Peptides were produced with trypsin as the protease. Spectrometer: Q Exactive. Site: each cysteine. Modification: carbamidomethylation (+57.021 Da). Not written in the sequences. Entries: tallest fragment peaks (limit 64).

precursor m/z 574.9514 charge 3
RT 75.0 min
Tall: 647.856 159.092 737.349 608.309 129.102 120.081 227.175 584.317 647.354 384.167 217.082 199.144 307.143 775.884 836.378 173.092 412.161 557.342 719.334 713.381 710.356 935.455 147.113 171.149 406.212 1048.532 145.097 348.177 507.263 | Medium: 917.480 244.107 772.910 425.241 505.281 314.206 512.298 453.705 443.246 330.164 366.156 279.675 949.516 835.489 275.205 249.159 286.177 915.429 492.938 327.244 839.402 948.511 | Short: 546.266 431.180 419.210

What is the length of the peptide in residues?
A total of 16 residues.

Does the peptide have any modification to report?
Modifications to report: none.

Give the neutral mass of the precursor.
1721.832 Da; that is (m/z − 1.00728) times 3.

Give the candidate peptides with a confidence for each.
ATMDAGKLVSDEVVCK
Match confidence: 99%

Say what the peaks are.
129.102 -> y1-H2O | 307.143 -> y2 | 775.884 -> y14++ | 836.378 -> y7 | 173.092 -> b2 | 710.356 -> y13++ | 935.455 -> y8 | 147.113 -> y1 | 406.212 -> y3 | 1048.532 -> y9 | 145.097 -> a2 | 505.281 -> y4 | 431.180 -> int VSDE